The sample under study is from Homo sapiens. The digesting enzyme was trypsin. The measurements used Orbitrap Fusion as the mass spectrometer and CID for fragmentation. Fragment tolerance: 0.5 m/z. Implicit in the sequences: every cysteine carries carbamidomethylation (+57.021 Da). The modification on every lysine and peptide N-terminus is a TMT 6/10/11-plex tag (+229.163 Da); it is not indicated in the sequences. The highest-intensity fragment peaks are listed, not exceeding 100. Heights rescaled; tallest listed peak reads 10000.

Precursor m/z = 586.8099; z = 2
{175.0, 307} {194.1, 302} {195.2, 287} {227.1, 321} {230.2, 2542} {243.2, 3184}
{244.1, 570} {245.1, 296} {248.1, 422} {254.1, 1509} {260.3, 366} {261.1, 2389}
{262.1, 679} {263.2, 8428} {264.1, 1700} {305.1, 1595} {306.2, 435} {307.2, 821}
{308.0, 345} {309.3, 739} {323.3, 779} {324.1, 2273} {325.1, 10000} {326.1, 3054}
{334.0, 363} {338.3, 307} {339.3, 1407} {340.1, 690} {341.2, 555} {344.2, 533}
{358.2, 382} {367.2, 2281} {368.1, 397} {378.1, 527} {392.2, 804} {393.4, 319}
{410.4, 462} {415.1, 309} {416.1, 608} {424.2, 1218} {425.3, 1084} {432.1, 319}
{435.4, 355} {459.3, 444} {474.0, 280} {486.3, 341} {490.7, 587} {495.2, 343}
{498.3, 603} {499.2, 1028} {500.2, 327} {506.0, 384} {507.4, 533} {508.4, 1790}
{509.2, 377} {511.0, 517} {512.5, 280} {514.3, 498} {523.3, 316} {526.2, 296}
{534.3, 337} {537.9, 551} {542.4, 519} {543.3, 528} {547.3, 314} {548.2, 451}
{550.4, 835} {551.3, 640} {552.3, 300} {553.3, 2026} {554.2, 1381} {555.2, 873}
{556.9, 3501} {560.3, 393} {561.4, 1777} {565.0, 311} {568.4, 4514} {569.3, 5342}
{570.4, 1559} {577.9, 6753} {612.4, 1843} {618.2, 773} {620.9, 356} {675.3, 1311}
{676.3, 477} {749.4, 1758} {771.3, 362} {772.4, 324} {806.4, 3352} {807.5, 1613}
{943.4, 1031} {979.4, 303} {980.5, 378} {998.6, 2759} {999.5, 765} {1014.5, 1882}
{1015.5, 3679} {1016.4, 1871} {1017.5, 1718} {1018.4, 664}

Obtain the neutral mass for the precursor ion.
Evaluating 2 × (m/z − 1.00728) gives 1171.605 Da.

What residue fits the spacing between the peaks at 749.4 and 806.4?
Difference 57.0, in line with glycine (G) (residue mass 57.0).

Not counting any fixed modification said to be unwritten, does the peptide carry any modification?
No, none to report.

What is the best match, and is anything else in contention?
HGHGGPPER (prob. 99%)

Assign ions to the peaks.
{"y4": 498.3, "y6": 612.4, "y6++": 307.2, "y7": 749.4, "y8": 806.4, "b1": 367.2, "b2": 424.2, "b3": 561.4, "b5": 675.3, "b8": 998.6, "b3-H2O": 543.3, "b8-H2O": 980.5, "a1": 339.3, "p-H2O++": 577.9, "b1 iso1": 368.1, "b5 iso1": 676.3, "y8 iso1": 807.5, "b8 iso1": 999.5}

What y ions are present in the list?
y4, y6, y7 and y8.

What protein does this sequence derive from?
Scaffold attachment factor B2 (SAFB2, Q14151), residues 805 to 813.

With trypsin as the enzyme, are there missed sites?
None were missed.